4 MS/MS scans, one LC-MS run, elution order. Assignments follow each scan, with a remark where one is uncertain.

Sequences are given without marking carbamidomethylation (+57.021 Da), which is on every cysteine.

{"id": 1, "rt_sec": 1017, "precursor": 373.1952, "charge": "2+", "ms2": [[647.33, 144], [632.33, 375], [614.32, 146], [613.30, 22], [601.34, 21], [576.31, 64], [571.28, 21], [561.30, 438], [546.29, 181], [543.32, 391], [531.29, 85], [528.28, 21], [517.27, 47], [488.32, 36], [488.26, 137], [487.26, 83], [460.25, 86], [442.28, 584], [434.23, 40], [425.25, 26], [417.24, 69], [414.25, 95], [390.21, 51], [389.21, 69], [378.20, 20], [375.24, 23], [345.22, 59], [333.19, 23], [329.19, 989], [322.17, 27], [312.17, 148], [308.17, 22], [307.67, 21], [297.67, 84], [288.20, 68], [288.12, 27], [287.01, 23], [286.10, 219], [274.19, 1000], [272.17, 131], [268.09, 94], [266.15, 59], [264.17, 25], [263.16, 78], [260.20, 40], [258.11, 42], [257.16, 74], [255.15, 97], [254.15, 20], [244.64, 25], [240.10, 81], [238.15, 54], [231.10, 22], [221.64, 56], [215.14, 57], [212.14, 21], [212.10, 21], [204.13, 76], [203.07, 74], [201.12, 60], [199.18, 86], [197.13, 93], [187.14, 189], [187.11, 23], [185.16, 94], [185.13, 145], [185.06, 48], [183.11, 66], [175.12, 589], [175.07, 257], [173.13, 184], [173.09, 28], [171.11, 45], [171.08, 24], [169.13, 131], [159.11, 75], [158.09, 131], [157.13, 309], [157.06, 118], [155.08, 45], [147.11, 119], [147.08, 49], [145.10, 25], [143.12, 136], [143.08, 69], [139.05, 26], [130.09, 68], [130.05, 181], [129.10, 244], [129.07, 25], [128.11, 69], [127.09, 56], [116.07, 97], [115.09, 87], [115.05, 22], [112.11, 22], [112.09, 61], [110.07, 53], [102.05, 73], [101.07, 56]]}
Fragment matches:
y1	175.12
y2	272.17
y3	329.19
y4	442.28
y4(2+)	221.64
y5	543.32
b2	203.07
y1-NH3	158.09
y2-NH3	255.15
y3-NH3	312.17
y4-NH3	425.25
y5-H2O(2+)	263.16
b2-H2O	185.06
b3-H2O	286.10
a2	175.07
imm R-NH3	112.09
Ranked matches:
1. DSTLGPR - 75%

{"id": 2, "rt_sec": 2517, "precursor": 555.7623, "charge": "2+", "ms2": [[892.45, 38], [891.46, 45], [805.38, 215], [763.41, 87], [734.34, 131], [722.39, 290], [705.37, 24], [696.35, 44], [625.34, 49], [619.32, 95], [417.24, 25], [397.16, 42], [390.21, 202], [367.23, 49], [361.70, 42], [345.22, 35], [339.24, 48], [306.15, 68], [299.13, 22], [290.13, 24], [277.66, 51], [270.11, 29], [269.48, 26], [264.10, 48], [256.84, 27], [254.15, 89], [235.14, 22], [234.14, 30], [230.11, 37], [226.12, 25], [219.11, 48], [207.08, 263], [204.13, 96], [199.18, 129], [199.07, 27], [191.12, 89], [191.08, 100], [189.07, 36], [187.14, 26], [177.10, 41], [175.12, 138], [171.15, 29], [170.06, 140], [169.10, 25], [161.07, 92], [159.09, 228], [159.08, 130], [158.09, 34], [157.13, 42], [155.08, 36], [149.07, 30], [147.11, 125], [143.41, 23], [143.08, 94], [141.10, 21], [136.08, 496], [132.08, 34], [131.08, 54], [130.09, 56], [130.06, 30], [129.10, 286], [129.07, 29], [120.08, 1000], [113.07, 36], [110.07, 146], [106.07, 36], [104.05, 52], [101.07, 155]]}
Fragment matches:
y1	147.11
y2	204.13
y3	390.21
y5	619.32
y6	734.34
y7	805.38
b2	159.08
b3	306.15
y1-H2O	129.10
y1-NH3	130.09
a2	131.08
imm Q	101.07
imm F	120.08
imm W	159.09
Ranked matches:
1. TGFADTQWGK - 90%
Theoretical neutral mass: 1109.5142 Da; Error: -3.7 ppm; Backbone bonds with an ion: 7 of 9; Order taken from the database: T1-G2, T6-Q7

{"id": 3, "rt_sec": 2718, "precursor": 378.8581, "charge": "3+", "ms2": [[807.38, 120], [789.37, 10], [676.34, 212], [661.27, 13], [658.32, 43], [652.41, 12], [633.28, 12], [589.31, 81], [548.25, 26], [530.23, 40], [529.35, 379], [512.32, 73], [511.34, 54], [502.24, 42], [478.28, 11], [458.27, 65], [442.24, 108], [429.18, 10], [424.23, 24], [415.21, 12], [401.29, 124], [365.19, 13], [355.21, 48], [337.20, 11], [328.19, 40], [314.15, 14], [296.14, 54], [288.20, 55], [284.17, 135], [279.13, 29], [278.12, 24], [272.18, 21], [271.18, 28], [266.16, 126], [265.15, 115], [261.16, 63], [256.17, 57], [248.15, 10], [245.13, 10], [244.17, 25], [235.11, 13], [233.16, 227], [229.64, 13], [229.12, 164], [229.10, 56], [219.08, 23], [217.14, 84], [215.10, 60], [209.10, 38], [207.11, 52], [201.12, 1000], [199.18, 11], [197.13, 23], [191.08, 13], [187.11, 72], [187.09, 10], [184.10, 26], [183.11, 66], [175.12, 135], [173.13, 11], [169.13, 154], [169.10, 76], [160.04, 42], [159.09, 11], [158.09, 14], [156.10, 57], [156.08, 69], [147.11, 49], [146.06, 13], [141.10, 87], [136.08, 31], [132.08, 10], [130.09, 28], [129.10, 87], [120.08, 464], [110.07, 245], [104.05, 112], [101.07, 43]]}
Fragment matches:
y1	147.11
y2	284.17
y3	355.21
y4	442.24
y5	589.31
y6	676.34
y7	807.38
b2	215.10
b3	328.19
y1-H2O	129.10
y1-NH3	130.09
y2-H2O	266.16
y3-H2O	337.20
y4-H2O	424.23
y6-H2O	658.32
y7-H2O	789.37
a2	187.11
int(SAH-H2O)	278.12
int(SAH)	296.14
imm M	104.05
imm H	110.07
imm F	120.08
Ranked matches:
1. VDLMSFSAHK - 99%
Theoretical neutral mass: 1133.5539 Da; Error: -1.3 ppm; Backbone bonds with an ion: 8 of 9; Order taken from the database: V1-D2

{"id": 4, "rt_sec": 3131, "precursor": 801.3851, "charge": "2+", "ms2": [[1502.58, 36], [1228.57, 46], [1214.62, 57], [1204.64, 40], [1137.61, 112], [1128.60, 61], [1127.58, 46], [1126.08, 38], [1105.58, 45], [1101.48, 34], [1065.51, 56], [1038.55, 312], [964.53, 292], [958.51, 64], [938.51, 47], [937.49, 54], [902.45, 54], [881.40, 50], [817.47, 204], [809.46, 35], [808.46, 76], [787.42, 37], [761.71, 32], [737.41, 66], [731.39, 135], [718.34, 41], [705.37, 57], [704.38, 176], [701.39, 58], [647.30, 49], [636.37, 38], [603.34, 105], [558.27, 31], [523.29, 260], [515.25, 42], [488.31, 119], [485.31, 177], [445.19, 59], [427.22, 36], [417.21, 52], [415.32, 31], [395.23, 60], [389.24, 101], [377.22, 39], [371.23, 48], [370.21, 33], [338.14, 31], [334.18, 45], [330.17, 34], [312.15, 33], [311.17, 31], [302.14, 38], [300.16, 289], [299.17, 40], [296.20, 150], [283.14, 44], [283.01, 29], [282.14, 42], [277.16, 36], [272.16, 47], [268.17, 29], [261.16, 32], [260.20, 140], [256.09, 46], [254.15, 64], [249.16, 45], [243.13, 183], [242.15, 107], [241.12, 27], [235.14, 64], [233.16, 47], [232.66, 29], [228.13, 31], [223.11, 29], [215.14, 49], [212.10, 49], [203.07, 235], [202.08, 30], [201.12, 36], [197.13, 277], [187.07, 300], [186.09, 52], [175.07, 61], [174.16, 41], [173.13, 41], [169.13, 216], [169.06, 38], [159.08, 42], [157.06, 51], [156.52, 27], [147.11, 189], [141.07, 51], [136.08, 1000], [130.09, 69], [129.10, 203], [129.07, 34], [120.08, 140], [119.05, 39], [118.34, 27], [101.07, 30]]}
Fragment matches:
y1	147.11
y2	260.20
y3	389.24
y4	488.31
y5	603.34
y6	704.38
y7	817.47
y8	964.53
y10	1214.62
b2	203.07
y1-H2O	129.10
y1-NH3	130.09
y3-H2O	371.23
b3-H2O	256.09
a2	175.07
int(LTD-H2O)	312.15
int(LTD)	330.17
int(TDVE)	445.19
imm F	120.08
imm Y	136.08
Ranked matches:
1. SDANSYFLTDVELK - 99%
Theoretical neutral mass: 1600.7621 Da; Error: -4.0 ppm; Backbone bonds with an ion: 10 of 13; Protein: Serine protease inhibitor (R4WL96); Order taken from the database: S1-D2, A3-N4, S5-Y6

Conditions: Enzyme: trypsin. Acquired on Q Exactive.